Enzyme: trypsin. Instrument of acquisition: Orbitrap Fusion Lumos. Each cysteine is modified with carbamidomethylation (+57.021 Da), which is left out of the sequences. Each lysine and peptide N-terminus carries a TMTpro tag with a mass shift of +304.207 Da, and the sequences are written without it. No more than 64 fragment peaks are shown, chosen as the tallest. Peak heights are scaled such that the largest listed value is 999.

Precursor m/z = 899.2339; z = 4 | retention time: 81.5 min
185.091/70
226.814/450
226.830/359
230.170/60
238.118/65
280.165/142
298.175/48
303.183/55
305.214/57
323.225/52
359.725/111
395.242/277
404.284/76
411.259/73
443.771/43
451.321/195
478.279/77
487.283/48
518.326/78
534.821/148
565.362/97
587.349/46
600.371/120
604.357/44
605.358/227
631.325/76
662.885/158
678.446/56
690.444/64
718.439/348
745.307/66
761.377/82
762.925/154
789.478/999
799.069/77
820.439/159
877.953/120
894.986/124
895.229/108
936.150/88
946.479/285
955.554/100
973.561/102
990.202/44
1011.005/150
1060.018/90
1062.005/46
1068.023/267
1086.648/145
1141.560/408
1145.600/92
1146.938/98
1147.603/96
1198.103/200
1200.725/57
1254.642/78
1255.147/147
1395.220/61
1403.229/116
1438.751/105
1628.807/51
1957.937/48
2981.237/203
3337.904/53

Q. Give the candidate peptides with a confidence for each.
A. VNSIAPSLILFNEHDDAEYRQQALNK
Posterior probability: 99%

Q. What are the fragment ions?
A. 451.321 is y1 | 565.362 is y2 | 678.446 is y3 | 662.885 is y8^2 | 762.925 is y10^2 | 820.439 is y11^2 | 877.953 is y12^2 | 946.479 is y13^2 | 631.325 is y13^3 | 1011.005 is y14^2 | 1068.023 is y15^2 | 1141.560 is y16^2 | 761.377 is y16^3 | 1198.103 is y17^2 | 799.069 is y17^3 | 1254.642 is y18^2 | 1403.229 is y21^2 | 1438.751 is y22^2 | 404.284 is b1 | 518.326 is b2 | 605.358 is b3 | 718.439 is b4 | 789.478 is b5 | 973.561 is b7 | 1086.648 is b8 | 587.349 is b3-H2O | 955.554 is b7-H2O | 690.444 is a4 | 894.986 is prec-NH3^4 | 185.091 is int(PS) | 280.165 is int(PSL-H2O) | 298.175 is int(PSL) | 411.259 is int(PSLI) | 305.214 is intact tag | 895.229 is prec-NH3^4+i | 1255.147 is y18^2+i

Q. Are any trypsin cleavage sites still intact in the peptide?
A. Missed cleavage count: 1; located after R20.

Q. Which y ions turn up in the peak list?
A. y1, y2, y3, y8, y10, y11, y12, y13, y14, y15, y16, y17, y18, y21 and y22.

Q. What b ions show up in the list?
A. b1, b2, b3, b4, b5, b7 and b8.

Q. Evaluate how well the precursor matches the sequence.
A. The error is -1.9 ppm, given a calculated m/z of 899.2356.